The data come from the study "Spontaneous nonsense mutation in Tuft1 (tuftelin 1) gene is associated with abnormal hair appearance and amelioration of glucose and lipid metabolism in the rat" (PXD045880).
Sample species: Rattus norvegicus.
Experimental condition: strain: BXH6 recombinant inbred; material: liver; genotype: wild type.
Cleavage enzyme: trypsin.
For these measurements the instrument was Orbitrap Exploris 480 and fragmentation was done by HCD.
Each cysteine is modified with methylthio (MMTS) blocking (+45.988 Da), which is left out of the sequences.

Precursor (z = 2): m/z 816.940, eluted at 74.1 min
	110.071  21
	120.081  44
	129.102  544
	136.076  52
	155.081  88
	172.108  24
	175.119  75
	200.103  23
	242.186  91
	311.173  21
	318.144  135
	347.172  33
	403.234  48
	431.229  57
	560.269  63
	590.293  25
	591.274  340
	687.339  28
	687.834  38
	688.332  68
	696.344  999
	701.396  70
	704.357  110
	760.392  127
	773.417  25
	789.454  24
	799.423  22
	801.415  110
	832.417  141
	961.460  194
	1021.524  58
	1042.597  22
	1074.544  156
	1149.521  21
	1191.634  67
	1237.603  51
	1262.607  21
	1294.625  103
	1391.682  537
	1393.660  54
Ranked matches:
  LKPGYLEQLPGMMR: 0.99
Mods: none; Intensity explained: 73%; Bond coverage: 10 of 13; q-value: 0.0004; Neutral mass: 1631.865 Da; Order not shown by the fragments: P10-M13
Ion assignments: Imm-Y at 136.076 | internal-PG at 155.081 | y1 at 175.119 | b2 at 242.186 | internal-PGY at 318.144 | internal-PGYL at 431.229 | internal-PGYLE at 560.269 | y5 at 591.274 | y12-NH3^2 at 687.834 | internal-PGYLEQ at 688.332 | y12^2 at 696.344 | y6 at 704.357 | y13^2 at 760.392 | y7 at 832.417 | y8 at 961.460 | b9 at 1042.597 | y9 at 1074.544 | y10 at 1237.603 | y11 at 1294.625 | y12 at 1391.682